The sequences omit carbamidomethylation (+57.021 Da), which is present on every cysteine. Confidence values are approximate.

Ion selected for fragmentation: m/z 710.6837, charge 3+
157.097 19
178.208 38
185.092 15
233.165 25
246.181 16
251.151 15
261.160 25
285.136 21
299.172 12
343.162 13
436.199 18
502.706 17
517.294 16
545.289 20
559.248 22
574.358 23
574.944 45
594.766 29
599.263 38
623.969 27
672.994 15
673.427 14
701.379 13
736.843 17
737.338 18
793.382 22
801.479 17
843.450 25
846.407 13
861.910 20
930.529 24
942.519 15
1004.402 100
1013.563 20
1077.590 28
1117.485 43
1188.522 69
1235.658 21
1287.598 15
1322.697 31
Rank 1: IFFHLNAVALGD[Dehydrated]GGHYTCR [probable, 85%]
Molecular formula: C97H140N28O25S | Theoretical neutral mass: 2129.0265 Da | Mass error: +1.3 ppm | Intensity explained: 69% | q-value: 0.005 | Protein: Alpha-1-B glycoprotein (A1BG, F7FJQ0)
Peak assignments:
233.165	a2
251.151	internal HL
261.160	b2
285.136	internal FH
299.172	internal LNA
436.199	y3
502.706	y9++
517.294	a4
545.289	b4
559.248	y10++
574.944	y16+++
594.766	y11++
599.263	y4
623.969	y17+++
672.994	y18+++
736.843	y14++
793.382	y15++
843.450	b7
861.910	y16++
942.519	b8
1004.402	y9
1013.563	b9
1117.485	y10
1188.522	y11
1287.598	y12

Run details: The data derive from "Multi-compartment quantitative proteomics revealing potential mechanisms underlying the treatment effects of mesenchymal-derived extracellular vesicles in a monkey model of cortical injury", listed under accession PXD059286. The sample was taken from Macaca mulatta. Sample details: material: depleted plasma; health: cortical injury of primary motor cortex; time: 14 days after injury (before second infusion). Protease used: trypsin. Instrument: Orbitrap Fusion Lumos; fragmentation: HCD.